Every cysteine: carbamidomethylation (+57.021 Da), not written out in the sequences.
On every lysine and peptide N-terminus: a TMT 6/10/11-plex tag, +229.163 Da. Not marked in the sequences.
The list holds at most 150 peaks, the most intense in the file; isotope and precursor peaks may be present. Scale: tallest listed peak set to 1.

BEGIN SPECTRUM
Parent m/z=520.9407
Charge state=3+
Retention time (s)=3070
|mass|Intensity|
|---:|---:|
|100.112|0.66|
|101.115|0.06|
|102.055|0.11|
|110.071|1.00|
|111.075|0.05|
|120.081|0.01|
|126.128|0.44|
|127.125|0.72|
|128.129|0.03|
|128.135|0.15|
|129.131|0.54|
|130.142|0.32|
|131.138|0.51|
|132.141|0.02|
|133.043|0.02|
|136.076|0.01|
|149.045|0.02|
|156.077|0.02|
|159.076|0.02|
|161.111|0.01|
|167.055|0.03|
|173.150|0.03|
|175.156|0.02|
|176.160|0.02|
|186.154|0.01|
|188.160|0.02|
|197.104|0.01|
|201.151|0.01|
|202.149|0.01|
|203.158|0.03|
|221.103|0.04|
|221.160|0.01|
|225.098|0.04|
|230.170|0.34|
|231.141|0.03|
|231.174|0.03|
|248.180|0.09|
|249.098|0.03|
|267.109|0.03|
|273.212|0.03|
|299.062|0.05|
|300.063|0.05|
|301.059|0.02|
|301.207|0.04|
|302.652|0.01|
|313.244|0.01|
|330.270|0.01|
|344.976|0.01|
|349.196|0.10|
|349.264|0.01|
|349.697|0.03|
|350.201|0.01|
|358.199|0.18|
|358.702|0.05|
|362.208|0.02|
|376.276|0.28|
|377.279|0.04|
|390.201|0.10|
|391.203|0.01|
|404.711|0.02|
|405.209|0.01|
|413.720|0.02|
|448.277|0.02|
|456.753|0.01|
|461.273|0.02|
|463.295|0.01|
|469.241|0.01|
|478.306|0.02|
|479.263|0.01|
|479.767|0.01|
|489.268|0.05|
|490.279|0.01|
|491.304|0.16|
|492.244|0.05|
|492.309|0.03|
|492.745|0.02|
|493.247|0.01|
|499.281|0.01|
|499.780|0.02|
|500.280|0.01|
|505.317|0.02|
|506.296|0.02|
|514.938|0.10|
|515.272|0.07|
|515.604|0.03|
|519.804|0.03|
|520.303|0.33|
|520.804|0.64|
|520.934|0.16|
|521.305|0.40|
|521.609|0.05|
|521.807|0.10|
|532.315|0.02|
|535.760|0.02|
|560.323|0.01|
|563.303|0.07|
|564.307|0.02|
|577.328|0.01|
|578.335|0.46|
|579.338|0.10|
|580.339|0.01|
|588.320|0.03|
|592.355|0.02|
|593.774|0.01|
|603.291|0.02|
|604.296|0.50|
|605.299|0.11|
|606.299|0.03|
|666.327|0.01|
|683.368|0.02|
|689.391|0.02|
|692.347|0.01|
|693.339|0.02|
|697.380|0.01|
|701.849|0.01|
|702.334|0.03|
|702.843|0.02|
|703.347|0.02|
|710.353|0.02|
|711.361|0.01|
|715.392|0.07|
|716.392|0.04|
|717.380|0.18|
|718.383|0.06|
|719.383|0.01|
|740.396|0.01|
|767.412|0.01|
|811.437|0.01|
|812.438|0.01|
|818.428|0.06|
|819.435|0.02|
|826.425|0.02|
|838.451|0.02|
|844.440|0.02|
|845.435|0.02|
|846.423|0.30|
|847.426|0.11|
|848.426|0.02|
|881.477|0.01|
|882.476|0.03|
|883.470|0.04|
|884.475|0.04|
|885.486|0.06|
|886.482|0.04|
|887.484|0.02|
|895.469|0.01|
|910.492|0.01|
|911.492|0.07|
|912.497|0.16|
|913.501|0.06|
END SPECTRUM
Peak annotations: 376.276 y1, 491.304 y2, 578.335 y3, 715.392 y4, 358.199 y4^2, 844.440 y5, 479.263 y6^2, 390.201 b1, 489.268 b2, 604.296 b3, 717.380 b4, 846.423 b5, 492.244 b6^2, 535.760 b7^2, 560.323 y3-H2O, 697.380 y4-H2O, 349.196 y4-H2O^2, 826.425 y5-H2O, 413.720 y5-H2O^2, 362.208 a1, 461.273 a2, 818.428 a5, 514.938 precursor-H2O^3, 197.104 internal-HS-CO, 225.098 internal-HS, 249.098 internal-EH-H2O, 267.109 internal-EH, 102.055 imm E, 110.071 imm H, 133.043 imm C(cam), 230.170 tag ion, 126.128 reporter ion, 127.125 reporter ion, 128.129 reporter ion, 128.135 reporter ion, 129.131 reporter ion, 130.142 reporter ion, 131.138 reporter ion, 111.075 imm H M+1, 132.141 reporter ion M+1, 231.174 tag ion M+1, 349.697 y4-H2O^2 M+1, 350.201 y4-H2O^2 M+2, 358.702 y4^2 M+1, 377.279 y1 M+1, 391.203 b1 M+1, 479.767 y6^2 M+1, 492.309 y2 M+1, 492.745 b6^2 M+1, 493.247 b6^2 M+2, 515.272 precursor-H2O^3 M+1, 515.604 precursor-H2O^3 M+2, 579.338 y3 M+1, 580.339 y3 M+2, 605.299 b3 M+1, 606.299 b3 M+2, 716.392 y4 M+1, 718.383 b4 M+1, 719.383 b4 M+2, 819.435 a5 M+1, 847.426 b5 M+1, 848.426 b5 M+2
Top candidate: CVDLEHSDK, probability 99%
Matched intensity: 65% | Backbone bonds with an ion: 8 of 8 | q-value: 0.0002 | From protein: Complement component C9 (C9, Q3MHN2) | Position in protein: 252-260 | Protein's organism: Bos taurus | Neutral mass: 1559.800 Da | Order not shown by the fragments: none

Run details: The material is from Bos taurus. The study asked whether the serum proteome of dairy cows reveals biomarkers of retained placenta. Serum collected 12-24 h after calving from 9 cows with retained placenta and 6 with physiologic puerperium was compared by TMT-labelled LC-MS/MS, with each run holding five samples plus a pooled internal standard. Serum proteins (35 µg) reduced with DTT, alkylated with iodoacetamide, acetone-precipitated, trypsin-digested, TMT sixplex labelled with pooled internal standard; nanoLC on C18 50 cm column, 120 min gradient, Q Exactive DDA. Experimental condition: material: serum; time: 12-24 h after calving; mixed groups: retained placenta and physiologic puerperium samples plus pooled internal standard. For digestion, trypsin was used. Measurements were performed with Q Exactive as the instrument.